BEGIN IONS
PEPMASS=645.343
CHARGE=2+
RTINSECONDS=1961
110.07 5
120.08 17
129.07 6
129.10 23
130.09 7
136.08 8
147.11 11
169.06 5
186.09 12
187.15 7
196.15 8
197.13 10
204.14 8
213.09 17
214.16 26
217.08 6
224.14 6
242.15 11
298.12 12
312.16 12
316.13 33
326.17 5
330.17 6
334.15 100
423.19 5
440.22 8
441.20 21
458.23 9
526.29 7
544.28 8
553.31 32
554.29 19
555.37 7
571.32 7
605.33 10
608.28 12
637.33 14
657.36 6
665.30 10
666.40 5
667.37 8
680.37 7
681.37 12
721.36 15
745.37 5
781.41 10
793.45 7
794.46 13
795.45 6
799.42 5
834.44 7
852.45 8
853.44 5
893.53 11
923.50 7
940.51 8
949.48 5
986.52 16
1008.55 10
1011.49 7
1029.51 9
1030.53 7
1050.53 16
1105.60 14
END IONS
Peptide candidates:
1) ANPDVIEAYLGK | probable, 90%
PTMs: none | Molecular formula: C58H92N14O19 | Matched intensity: 13% | Bond coverage: 5 of 11 | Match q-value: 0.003 | Neutral mass: 1288.671 Da | Residues whose order the peaks leave open: A1-N2, P3-V5, E7-L10
Peak labels: 129.10 y1-H2O, 721.36 b7-H2O, 186.09 b2, 147.11 y1, 136.08 immonium Y, 204.14 y2, 680.37 y6, 793.45 y7, 130.09 y1-NH3, 169.06 b2-NH3
Another precursor seems to contribute: QITDLLDAAGM(ox)K (2+), giving 242.15 b2, 458.23 b4, 571.32 b5, 608.28 y6, 799.42 b7, 834.44 y8, 1050.53 y10

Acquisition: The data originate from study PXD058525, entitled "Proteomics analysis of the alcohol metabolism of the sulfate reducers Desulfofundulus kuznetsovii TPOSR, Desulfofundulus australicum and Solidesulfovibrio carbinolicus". Sample conditions: material: cells; genotype: wild type; treatment: electron donor: methanol; dose: 20 mM; medium: sulfate basal medium with cobalt and vitamin B12; time: mid-exponential phase. The protease here was trypsin. Tandem mass spectra were obtained on Orbitrap Exploris 480 by means of HCD fragmentation.